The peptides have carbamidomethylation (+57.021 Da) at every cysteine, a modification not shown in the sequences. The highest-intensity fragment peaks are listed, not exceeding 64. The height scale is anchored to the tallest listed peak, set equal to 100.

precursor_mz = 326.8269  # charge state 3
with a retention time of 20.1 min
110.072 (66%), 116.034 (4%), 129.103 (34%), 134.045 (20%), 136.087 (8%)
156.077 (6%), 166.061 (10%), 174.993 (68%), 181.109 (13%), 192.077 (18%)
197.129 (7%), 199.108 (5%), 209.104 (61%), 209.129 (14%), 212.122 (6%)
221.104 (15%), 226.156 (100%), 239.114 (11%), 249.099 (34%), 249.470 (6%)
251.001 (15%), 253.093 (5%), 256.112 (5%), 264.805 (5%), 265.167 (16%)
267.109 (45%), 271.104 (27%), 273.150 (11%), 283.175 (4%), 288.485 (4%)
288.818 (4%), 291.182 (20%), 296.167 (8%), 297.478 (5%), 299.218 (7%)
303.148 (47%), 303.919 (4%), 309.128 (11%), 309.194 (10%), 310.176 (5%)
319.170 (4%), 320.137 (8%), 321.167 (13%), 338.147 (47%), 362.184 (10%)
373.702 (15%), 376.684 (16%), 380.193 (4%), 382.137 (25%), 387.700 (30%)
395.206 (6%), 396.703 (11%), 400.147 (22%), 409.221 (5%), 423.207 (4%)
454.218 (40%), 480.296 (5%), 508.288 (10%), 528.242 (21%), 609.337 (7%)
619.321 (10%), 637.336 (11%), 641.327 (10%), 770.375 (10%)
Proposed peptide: AHELKEHN(+0.98)
Probability correct: 99%
Molecular formula: C41H63N13O15
Theoretical neutral mass: 977.4567 Da
Precursor error: +2.3 ppm
Cleavages seen: 7 of 7
Species: Homo sapiens
Order taken from the database: none
Matched peaks:
- y1, 134.05
- y2, 271.10
- y3, 400.15
- y4, 528.24
- y5, 641.33
- y5++, 321.17
- y6, 770.38
- y7++, 454.22
- y7+++, 303.15
- b2, 209.10
- b3, 338.15
- y1-H2O, 116.03
- y2-H2O, 253.09
- y3-H2O, 382.14
- y4-NH3++, 256.11
- y6-H2O++, 376.68
- b3-H2O, 320.14
- a2, 181.11
- internal-HEL-H2O, 362.18
- internal-HEL, 380.19
- internal-KEH, 395.21
- internal-HELK, 508.29
- imm. H, 110.07

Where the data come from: Organism: Homo sapiens. The fragmentation method was HCD.